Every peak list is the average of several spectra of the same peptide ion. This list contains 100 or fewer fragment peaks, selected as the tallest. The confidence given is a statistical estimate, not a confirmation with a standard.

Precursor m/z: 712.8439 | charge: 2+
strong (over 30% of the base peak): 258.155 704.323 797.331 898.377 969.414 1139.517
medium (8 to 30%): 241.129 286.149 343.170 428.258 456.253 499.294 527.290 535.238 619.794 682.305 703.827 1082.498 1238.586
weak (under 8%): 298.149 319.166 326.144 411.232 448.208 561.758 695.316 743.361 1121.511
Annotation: {"y3": 319.166, "y4": 448.208, "y5": 535.238, "y6": 682.305, "y7": 797.331, "y8": 898.377, "y9": 969.414, "y10": 1082.498, "y11": 1139.517, "y12": 1238.586, "y12 2+": 619.794, "b2": 286.149, "b3": 343.170, "b4": 456.253, "b5": 527.290, "b7": 743.361, "y11-H2O": 1121.511, "a2": 258.155, "a4": 428.258, "a5": 499.294, "precursor-H2O 2+": 703.827, "precursor-NH3 2+": 704.323}
First choice: WVGLATDFSEGSR
Match probability: 0.99
Modifications: none
Explained intensity: 94%
Backbone bonds with an ion: 10 of 12
Order not fixed by the main ion series: G11-R13

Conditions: In terms of species, the sample is from Zea mays. The technique used to fragment the peptides was CID.